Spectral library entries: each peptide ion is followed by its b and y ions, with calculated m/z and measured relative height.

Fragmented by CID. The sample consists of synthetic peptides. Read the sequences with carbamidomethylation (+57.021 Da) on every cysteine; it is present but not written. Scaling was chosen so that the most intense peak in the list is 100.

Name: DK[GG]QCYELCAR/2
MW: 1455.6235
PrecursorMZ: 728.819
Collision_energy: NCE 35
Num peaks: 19
246.1561 7 y2
324.6603 1 y5++
358.1721 21 b2
405.1660 2 b5++
406.1867 35 y3
486.2307 24 b3
519.2708 43 y4
550.2366 7 y8++
646.2614 13 b4
648.3134 36 y5
671.3055 100 y9++
809.3246 14 b5
811.3767 33 y6
938.3672 15 b6
971.4073 64 y7
1051.4513 21 b7
1099.4659 74 y8
1211.4819 8 b8
1282.5190 10 b9

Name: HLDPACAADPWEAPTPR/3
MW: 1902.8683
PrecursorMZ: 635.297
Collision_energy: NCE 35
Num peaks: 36
235.6397 3 y4++
272.1717 7 y2
347.6525 3 b6++
366.1772 3 b3
373.2194 3 y3
383.1711 16 b7++
418.6896 31 b8++
428.7192 3 y7++
463.2299 1 b4
470.2722 54 y4
476.2031 11 b9++
477.2456 94 y8++
524.7295 8 b10++
534.2671 32 b5
541.3093 27 y5
570.2776 6 y10++
605.7962 2 y11++
617.7691 31 b11++
670.3519 12 y6
682.2904 39 b12++
685.8115 2 y12++
694.2977 13 b6
717.8090 100 b13++
765.3348 10 b7
766.3354 5 b14++
816.8592 17 b15++
836.3719 15 b8
856.4312 5 y7
865.3856 2 b16++
951.3989 46 b9
953.4839 36 y8
1068.5109 13 y9
1139.5480 2 y10
1234.5310 1 b11
1363.5736 2 b12
1434.6107 1 b13

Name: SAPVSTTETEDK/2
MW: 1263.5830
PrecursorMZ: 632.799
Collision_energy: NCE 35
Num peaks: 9
355.1976 1 b4
553.7642 100 y10++
589.2828 1 y11++
621.2726 2 y5
722.3203 1 y6
823.3680 2 y7
874.4153 1 b9
910.4000 6 y8
1106.5211 2 y10

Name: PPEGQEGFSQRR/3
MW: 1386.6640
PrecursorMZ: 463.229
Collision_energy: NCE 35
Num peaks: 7
375.7039 13 y6++
532.7653 14 y9++
597.2865 15 y10++
607.2834 3 b11++
638.2780 4 b6
645.8129 100 y11++
695.2995 1 b7

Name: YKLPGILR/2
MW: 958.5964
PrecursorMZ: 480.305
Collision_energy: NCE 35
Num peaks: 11
175.1190 3 y1
288.2030 2 y2
292.1656 47 b2
398.7738 8 y7++
405.2496 40 b3
458.3085 5 y4
555.3613 100 y5
559.3239 1 b5
668.4454 77 y6
672.4079 1 b6
785.4920 1 b7

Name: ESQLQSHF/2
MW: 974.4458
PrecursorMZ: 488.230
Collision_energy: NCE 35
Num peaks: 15
166.0863 13 y1
217.0819 2 b2
303.1452 11 y2
345.1405 2 b3
380.1928 11 y6++
390.1772 100 y3
405.6907 13 b7++
423.7089 7 y7++
458.2245 13 b4
518.2358 81 y4
586.2831 4 b5
631.3198 30 y5
673.3151 1 b6
759.3784 6 y6
810.3741 6 b7

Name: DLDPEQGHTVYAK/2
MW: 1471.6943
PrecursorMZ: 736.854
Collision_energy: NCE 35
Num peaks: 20
344.1452 2 b3
381.2133 5 y3
480.2816 2 y4
565.2855 100 y10++
570.2406 1 b5
581.3293 3 y5
622.7990 14 y11++
679.3409 7 y12++
698.2991 2 b6
718.3882 3 y6
775.4097 8 y7
892.3795 2 b8
903.4683 6 y8
993.4272 1 b9
1032.5109 1 y9
1092.4956 4 b10
1129.5636 9 y10
1244.5906 1 y11
1255.5590 2 b11
1326.5961 3 b12

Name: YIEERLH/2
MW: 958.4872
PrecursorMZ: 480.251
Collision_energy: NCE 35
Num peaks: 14
156.0768 7 y1
269.1608 1 y2
277.1547 19 b2
277.6559 2 y4++
342.1772 7 y5++
398.7192 10 y6++
406.1973 5 b3
425.2619 7 y3
535.2399 3 b4
554.3045 17 y4
683.3471 100 y5
691.3409 4 b5
796.4312 3 y6
804.4250 18 b6

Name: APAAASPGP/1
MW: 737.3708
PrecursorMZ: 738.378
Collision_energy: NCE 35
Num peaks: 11
240.1343 10 b3
270.1448 24 y3
311.1714 24 b4
357.1768 17 y4
382.2085 8 b5
469.2405 100 b6
499.2511 7 y6
566.2933 12 b7
570.2882 5 y7
623.3148 45 b8
667.3409 2 y8

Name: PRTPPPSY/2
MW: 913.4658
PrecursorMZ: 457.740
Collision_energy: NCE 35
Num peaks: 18
182.0812 46 y1
226.6344 6 b4++
254.1611 21 b2
269.1132 4 y2
275.1608 30 b5++
323.6872 76 b6++
355.2088 31 b3
366.1660 28 y3
367.2032 100 b7++
409.2138 5 y7++
452.2616 3 b4
463.2187 9 y4
549.3143 23 b5
560.2715 28 y5
646.3671 2 b6
661.3192 13 y6
733.3992 63 b7
817.4203 2 y7

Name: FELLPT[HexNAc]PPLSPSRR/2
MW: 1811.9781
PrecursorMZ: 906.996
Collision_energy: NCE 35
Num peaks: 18
277.1183 22 b2
390.2024 41 b3
406.7405 2 y7++
455.2669 24 y8++
503.2864 12 b4
515.3049 6 y4
600.3392 1 b5
602.3369 11 y5
655.8568 35 y10++
712.3988 14 y11++
768.9409 100 y12++
812.4737 4 y7
833.4622 3 y13++
909.5265 9 y8
1213.6536 3 y9
1310.7063 25 y10
1423.7904 1 y11
1638.8738 12 b13

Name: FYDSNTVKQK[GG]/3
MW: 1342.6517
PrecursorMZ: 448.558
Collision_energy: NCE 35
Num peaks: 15
261.1557 4 y1
308.6925 2 y4++
311.1390 17 b2
359.2163 2 y5++
389.2143 2 y2
416.2378 2 y6++
426.1660 3 b3
459.7538 2 y7++
517.3093 100 y3
542.2589 3 b9++
598.7990 19 y9++
616.3777 10 y4
627.2409 2 b5
717.4254 2 y5
728.2886 5 b6

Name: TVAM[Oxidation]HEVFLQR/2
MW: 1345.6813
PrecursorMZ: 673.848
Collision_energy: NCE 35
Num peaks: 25
201.1234 3 b2
272.1605 5 b3
303.1775 6 y2
331.7029 3 y5++
416.2616 13 y3
419.1959 3 b4
464.7536 27 y7++
466.2207 1 b8++
522.7628 3 b9++
538.2713 22 y8++
556.2548 10 b5
563.3300 32 y4
573.7899 100 y9++
586.7921 2 b10++
623.3240 8 y10++
662.3984 31 y5
685.2974 9 b6
784.3658 15 b7
791.4410 36 y6
928.4999 47 y7
931.4342 10 b8
1044.5183 6 b9
1075.5353 5 y8
1146.5724 12 y9
1172.5769 8 b10